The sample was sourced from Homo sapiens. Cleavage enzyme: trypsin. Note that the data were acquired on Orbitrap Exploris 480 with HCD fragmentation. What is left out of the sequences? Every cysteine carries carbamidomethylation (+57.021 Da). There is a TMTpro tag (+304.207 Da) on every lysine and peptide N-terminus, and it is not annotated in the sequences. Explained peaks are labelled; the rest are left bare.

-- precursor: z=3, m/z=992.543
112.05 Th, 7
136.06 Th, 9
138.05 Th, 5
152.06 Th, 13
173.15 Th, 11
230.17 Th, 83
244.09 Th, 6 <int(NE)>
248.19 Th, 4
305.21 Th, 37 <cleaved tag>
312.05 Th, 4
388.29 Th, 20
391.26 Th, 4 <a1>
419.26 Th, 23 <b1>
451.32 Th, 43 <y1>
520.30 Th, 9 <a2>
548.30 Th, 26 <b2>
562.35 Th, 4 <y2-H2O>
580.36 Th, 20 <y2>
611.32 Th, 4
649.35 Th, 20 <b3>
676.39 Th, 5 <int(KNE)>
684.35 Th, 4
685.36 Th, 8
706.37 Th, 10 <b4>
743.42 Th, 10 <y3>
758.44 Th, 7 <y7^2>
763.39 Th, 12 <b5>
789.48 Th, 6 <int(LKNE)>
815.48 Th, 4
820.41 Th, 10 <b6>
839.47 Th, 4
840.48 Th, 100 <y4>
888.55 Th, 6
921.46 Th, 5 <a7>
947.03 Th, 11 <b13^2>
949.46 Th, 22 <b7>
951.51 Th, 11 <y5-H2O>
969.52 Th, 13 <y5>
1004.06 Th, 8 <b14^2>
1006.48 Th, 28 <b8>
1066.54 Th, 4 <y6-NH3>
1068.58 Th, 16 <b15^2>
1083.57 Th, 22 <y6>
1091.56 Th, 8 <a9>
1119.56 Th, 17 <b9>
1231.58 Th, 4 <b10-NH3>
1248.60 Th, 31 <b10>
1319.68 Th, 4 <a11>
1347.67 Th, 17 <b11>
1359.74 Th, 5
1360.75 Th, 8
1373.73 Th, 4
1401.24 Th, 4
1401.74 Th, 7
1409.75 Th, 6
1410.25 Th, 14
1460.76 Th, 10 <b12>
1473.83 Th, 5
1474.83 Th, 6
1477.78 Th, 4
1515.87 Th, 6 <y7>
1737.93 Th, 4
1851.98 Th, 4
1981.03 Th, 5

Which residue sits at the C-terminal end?
That is lysine (K).

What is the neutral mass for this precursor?
Using (m/z − 1.00728) × 3, the mass is 2974.607 Da.

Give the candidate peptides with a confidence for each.
NETGGGEGIEVLKNEPYEK, confident

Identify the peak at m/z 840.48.
That peak, m/z 840.48, is y4: the last 4 residues (PYEK), charge 1+.

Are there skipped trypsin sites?
Number missed: 1, directly after K13.

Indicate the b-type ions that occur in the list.
b1, b2, b3, b4, b5, b6, b7, b8, b9, b10, b11, b12, b13, b14 and b15.